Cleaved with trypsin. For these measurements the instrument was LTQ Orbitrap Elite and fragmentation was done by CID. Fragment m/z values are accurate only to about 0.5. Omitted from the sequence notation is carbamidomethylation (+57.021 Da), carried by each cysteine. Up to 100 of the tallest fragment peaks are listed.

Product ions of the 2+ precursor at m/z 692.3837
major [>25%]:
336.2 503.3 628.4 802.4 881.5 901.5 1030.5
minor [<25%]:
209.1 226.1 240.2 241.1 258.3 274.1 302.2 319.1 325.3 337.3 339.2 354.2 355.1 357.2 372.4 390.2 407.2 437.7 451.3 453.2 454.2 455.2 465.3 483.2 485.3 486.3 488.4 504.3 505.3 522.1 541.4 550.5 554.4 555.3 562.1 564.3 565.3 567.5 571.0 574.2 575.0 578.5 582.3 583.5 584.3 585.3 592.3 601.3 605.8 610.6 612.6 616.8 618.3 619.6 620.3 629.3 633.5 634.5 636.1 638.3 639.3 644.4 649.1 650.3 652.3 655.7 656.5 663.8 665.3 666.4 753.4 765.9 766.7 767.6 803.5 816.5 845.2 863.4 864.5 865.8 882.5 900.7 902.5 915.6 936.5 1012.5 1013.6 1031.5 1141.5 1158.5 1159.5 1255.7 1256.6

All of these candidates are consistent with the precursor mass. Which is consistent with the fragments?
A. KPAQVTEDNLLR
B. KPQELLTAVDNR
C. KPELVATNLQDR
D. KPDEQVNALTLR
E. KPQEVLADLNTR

The answer is E.

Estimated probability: 99%
Fragment matches:
y4: 503.3
y9: 1030.5
y11++: 628.4
y7: 802.4
y8: 901.5
b3-H2O: 336.2
b8: 881.5
y5: 618.3
y9 13C: 1031.5
y10: 1158.5
y11: 1255.7
y11-H2O++: 619.6
y7 13C: 803.5
y10-H2O++: 571.0
y4 13C: 504.3
b2: 226.1
b8-NH3: 864.5
y10-NH3: 1141.5
b5: 582.3
b8-H2O: 863.4
y8 13C: 902.5
b8 13C: 882.5
y3: 390.2
y11 13C: 1256.6
b4-H2O: 465.3
y10 13C: 1159.5
b5-NH3: 565.3
b3: 354.2
b2-NH3: 209.1
y4-NH3: 486.3
y5-NH3: 601.3
a5: 554.4
y8++: 451.3
y9-H2O: 1012.5
b4: 483.2
b5-H2O: 564.3
y4-H2O: 485.3